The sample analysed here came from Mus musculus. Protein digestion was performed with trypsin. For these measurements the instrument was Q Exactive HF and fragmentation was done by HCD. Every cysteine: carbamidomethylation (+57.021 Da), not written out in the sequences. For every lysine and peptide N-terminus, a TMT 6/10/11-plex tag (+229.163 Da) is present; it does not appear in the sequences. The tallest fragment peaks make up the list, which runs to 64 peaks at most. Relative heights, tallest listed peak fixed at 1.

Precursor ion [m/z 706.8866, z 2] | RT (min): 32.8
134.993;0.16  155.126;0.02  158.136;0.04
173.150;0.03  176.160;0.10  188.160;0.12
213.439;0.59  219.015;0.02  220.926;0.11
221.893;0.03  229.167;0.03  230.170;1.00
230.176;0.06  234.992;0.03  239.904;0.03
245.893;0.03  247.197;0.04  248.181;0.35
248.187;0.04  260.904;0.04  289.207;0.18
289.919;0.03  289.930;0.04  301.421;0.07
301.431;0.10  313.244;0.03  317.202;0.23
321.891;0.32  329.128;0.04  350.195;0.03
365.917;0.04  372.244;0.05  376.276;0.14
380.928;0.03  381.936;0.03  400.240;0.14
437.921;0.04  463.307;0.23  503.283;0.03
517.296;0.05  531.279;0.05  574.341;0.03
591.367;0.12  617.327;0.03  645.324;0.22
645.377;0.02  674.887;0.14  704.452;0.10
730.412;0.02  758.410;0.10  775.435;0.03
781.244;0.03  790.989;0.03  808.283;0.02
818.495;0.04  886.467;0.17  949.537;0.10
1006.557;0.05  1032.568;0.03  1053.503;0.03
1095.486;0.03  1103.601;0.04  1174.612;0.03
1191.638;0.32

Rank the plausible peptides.
SM[Oxidation]MNLQSK, probability 0.90 / SMM[Oxidation]NLQSK, probability 0.05
The fragments leave the site open.

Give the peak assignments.
230.170 cleaved tag | 317.202 b1 | 463.307 y2 | 645.324 b4-CH4SO | 289.207 a1 | 886.467 b6-CH4SO | 674.887 precursor-CH4SO²⁺ | 376.276 y1 | 400.240 b2-CH4SO | 591.367 y3 | 758.410 b5-CH4SO | 704.452 y4 | 949.537 y6 | 531.279 b3-CH4SO | 818.495 y5 | 1032.568 y7-CH4SO | 574.341 y3-NH3

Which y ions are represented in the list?
y1, y2, y3, y4, y5 and y6.

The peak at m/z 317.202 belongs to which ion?
The ion observed at m/z 317.202 is b1. It represents the first residue (S), charge 1+.

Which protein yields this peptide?
DNA topoisomerase 1 (Top1, Q04750), residues 645 to 652.